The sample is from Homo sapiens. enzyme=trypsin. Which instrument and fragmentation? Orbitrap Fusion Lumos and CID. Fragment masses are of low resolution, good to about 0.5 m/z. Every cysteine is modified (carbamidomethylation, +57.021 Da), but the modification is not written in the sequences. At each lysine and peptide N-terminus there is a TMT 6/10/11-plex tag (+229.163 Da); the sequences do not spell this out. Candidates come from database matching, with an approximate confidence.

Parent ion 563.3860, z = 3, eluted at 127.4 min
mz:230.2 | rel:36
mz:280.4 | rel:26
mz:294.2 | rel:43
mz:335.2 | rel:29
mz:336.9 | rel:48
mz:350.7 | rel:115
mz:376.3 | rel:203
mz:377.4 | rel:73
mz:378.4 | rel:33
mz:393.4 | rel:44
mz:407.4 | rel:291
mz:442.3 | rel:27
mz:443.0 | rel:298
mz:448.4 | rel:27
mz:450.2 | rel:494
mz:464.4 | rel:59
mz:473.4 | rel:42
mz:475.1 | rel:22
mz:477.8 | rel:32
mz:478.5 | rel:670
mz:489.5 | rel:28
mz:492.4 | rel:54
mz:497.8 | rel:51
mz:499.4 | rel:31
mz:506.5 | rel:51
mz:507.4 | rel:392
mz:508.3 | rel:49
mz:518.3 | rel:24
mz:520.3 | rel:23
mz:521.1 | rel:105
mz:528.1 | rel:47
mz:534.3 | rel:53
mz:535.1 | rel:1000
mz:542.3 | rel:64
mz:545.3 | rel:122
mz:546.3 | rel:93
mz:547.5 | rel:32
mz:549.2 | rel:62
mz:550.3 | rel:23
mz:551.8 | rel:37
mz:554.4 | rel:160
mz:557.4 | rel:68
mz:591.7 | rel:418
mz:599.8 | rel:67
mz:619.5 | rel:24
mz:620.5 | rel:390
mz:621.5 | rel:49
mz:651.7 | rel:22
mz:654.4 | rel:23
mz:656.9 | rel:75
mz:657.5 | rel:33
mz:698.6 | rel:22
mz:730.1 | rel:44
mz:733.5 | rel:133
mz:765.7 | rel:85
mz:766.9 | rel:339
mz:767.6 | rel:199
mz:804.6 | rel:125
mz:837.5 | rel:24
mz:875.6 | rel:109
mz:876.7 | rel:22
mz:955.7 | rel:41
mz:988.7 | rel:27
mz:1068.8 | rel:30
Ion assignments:
376.3: y1
507.4: y2
620.5: y3
733.5: y4
804.6: y5
875.6: y6
988.7: y7
350.7: b2++
407.4: b3++
443.0: b4++
955.7: b5
478.5: b5++
1068.8: b6
535.1: b6++
591.7: b7++
377.4: y1 13C
508.3: y2 13C
621.5: y3 13C
876.7: y6 13C
Candidates, best first: {"KILAAIIMK": 0.99}
Chemical formula: C71[13C]12H149N14[15N]3O16S
Monoisotopic mass: 1687.1403 Da
Error: -2.4 ppm
Explained intensity: 59%
Bonds covered: 7 of 8
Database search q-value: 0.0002
Precursor neutral mass: 1687.136 Da
Stretches of unproven order: K1-I2